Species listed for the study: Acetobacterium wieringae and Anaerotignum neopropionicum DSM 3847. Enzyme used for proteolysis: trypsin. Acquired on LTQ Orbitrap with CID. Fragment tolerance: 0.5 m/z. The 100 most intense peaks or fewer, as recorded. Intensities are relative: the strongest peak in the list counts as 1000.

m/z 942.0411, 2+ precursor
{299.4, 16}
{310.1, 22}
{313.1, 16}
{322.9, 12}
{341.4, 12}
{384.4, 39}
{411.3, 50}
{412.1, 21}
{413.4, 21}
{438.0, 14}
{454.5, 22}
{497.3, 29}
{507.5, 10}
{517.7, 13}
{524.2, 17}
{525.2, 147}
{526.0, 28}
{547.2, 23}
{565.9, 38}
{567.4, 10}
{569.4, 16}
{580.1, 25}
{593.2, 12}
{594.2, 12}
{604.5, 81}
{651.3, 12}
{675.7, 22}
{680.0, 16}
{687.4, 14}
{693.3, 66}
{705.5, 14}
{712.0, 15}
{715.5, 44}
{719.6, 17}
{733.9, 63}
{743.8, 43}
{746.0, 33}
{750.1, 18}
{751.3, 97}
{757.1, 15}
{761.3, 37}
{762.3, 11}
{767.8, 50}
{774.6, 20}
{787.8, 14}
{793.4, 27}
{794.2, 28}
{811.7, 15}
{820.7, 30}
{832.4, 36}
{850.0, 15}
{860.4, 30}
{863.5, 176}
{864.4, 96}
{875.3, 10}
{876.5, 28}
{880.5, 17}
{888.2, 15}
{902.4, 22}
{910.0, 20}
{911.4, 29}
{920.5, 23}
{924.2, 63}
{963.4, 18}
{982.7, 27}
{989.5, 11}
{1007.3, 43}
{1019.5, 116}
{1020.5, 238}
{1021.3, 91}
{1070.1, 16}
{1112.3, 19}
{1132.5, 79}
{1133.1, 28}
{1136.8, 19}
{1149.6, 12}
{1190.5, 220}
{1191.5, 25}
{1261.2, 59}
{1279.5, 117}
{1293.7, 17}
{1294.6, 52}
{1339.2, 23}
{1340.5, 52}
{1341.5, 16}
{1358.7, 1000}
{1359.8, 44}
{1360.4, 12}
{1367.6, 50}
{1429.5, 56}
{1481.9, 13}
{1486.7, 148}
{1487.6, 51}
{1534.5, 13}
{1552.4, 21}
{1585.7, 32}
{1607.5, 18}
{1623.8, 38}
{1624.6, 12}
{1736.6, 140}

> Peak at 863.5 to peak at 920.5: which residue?
The distance between the peaks is 57.0, which fits the residue mass of glycine (G), 57.0.

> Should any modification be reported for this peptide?
Yes. Modification(s): oxidation on M14.

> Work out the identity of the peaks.
ion	m/z
y7	751.3
y10 +GVL	1020.5
y12 +GI	1190.5
y14 +PA	1358.7
y15 2+ +A	715.5
y16 +G	1486.7
y16 2+	743.8
y17 +V	1585.7
y17 2+	793.4
b6	525.2
b8 +PA	693.3
b10 +GI	863.5
b11 +G	920.5
b12 +V	1019.5
b13 +L	1132.5
b14 +M[Oxidation]	1279.5
b18	1623.8
b19 +L	1736.6
y14-H2O	1340.5
b11-H2O	902.4
a6	497.3
y6 or b7-H2O	604.5
b6 M+1	526.0
y10 M+1	1021.3
y12 M+1	1191.5
y14 M+1	1359.8
y16 M+1	1487.6

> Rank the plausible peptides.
{"AIIVGAPAGIGVLM[Oxidation]SDAALK": "99%"}